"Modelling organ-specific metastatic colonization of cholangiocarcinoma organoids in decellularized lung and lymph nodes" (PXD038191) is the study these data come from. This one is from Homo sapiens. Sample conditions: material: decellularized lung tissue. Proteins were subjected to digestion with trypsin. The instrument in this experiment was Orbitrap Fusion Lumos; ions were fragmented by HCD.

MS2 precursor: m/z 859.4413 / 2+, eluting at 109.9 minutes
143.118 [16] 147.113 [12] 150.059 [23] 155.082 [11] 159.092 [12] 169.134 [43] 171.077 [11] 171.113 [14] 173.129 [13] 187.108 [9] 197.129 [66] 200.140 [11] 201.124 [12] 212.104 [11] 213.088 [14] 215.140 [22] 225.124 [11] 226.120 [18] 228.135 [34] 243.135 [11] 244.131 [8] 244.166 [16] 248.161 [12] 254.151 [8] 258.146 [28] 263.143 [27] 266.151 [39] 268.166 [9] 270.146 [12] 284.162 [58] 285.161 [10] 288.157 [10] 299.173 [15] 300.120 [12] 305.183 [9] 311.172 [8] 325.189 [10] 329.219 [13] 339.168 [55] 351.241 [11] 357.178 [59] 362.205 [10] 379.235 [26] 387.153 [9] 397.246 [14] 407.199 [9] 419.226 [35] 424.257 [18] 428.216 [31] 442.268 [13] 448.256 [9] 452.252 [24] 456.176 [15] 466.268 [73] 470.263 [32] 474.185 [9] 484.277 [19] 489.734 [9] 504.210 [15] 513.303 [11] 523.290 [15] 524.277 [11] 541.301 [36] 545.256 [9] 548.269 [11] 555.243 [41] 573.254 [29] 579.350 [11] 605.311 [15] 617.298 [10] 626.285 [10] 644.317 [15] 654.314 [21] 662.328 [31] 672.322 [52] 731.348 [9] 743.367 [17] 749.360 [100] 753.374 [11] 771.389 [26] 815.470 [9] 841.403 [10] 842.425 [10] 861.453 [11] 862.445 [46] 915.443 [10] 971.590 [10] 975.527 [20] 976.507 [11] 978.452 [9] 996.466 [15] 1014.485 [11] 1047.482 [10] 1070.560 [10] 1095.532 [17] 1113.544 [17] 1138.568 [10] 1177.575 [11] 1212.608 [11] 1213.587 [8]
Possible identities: {"EINLAPDSSSVVVSGLM": "firm, 99%"}
Modifications: none; Chemical formula: C73H124N18O27S; Calculated monoisotopic mass: 1716.8604 Da; Precursor error: +4.4 ppm; Bond coverage: 11 of 16; Protein match: Fibronectin (FN1, P02751); Protein positions: 1858-1874; Species: Homo sapiens; Precursor neutral mass: 1716.868 Da; Specificity: one end was not made by the enzyme; Order not fixed by the main ion series: E1-I2, P6-D7, S14-G15
Peak assignments: 357.18 b3 | 339.17 b3-H2O | 541.30 b5 | 470.26 b4 | 573.25 internal-PDSSSV | 258.15 internal-SGL | 263.14 y2 | 452.25 b4-H2O | 150.06 y1 | 215.14 a2 | 226.12 internal-VSG-H2O | 1113.54 b11 | 1095.53 b11-H2O | 299.17 internal-NLA | 996.47 b10-H2O | 523.29 b5-H2O | 442.27 a4 | 300.12 internal-PDS | 513.30 a5 | 1177.58 y12 | 524.28 b5-NH3 | 243.14 b2 | 753.37 b7 | 1212.61 b12 | 1014.49 b10 | 225.12 b2-H2O | 387.15 internal-PDSS | 474.19 internal-PDSSS | 407.20 y4 | 244.13 internal-VSG